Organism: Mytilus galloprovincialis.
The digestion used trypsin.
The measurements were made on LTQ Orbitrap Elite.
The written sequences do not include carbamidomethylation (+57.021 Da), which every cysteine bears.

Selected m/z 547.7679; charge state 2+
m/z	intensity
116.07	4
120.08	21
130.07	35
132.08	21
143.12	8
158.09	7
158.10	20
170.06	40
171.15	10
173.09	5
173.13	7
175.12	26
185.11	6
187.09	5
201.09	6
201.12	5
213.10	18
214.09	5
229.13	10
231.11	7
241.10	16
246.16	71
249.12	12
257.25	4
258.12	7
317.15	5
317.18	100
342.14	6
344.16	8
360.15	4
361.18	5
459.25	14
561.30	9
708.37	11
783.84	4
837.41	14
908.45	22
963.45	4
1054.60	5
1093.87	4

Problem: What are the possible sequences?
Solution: WAEFTVDAR
Match confidence: 99%
Next best: none

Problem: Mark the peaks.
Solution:
- 120.08: immonium F
- 158.09: y1-NH3
- 175.12: y1
- 229.13: y2-NH3
- 246.16: y2
- 258.12: b2
- 344.16: y3-NH3
- 361.18: y3
- 561.30: y5
- 708.37: y6
- 837.41: y7
- 908.45: y8

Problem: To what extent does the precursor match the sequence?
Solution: By calculation the m/z is 547.7669, which means an error of +1.8 ppm.

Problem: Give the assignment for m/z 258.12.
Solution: Identity of m/z 258.12: b2 - the first 2 residues (WA), charge 1+.

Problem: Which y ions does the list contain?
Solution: y1, y2, y3, y5, y6, y7 and y8.

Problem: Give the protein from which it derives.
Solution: Calponin-homology (CH) domain-containing protein (MGAL_10B092334B, A0A8B6CEG0), residues 547 to 555.